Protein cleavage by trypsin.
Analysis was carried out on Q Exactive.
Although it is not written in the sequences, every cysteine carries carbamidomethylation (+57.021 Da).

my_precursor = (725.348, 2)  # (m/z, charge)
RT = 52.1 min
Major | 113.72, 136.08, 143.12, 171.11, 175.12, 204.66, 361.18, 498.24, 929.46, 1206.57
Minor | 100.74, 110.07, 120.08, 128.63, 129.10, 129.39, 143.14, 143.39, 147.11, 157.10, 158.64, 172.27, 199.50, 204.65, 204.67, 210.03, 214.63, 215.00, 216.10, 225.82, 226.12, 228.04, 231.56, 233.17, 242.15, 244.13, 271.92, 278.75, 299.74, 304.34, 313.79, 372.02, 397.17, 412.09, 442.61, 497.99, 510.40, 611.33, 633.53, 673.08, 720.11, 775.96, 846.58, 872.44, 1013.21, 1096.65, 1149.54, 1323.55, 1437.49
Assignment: GSVGGYGFNLHGER, very strong
Modified residues: none
Chemical formula: C63H92N20O20
Calculated mass: 1448.6797 Da
Cleavages seen: 8 of 13
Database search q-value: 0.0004
Residues whose order the peaks leave open: G1-V3, G5-Y6, F8-N9, G12-E13
Fragment annotation: [(1206.57, "y11"), (929.46, "y8"), (361.18, "y3"), (136.08, "immonium Y"), (175.12, "y1"), (498.24, "y4"), (872.44, "y7"), (120.08, "immonium F"), (226.12, "b3-18"), (1149.54, "y10"), (110.07, "immonium H"), (611.33, "y5"), (244.13, "b3")]